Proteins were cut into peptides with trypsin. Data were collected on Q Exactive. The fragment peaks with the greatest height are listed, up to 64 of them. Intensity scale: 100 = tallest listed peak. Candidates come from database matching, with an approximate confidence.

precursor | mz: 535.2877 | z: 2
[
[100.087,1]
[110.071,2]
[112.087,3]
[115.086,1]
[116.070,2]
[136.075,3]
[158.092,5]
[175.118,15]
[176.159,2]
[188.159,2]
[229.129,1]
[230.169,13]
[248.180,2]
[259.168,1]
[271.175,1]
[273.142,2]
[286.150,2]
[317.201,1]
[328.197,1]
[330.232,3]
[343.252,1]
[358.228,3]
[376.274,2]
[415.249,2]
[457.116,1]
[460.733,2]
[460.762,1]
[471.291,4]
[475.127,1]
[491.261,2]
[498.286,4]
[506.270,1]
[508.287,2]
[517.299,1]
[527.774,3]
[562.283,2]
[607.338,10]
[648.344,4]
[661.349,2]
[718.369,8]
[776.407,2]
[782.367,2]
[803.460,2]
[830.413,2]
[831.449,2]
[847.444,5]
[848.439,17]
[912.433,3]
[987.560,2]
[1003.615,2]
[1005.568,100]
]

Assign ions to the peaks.
175.12 [y1]; 508.29 [y4]; 358.23 [b1]; 415.25 [b2]; 562.28 [b3]; 782.37 [b5]; 158.09 [y1-NH3]; 271.18 [y2-NH3]; 328.20 [y3-NH3]; 491.26 [y4-NH3]; 648.34 [y6-CH4SO]; 498.29 [b3-CH4SO]; 661.35 [b4-CH4SO]; 718.37 [b5-CH4SO]; 831.45 [b6-CH4SO]; 330.23 [a1]; 112.09 [imm(R-NH3)]; 136.08 [imm(Y)]; 230.17 [intact tag]

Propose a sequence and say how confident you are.
(tmt)-QGM(ox)YGLR (firm, 98%)

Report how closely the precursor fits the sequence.
The mass error is +1.8 ppm, as the calculated m/z is 535.2867.

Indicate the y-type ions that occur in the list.
y1 and y4.

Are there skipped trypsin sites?
None were missed.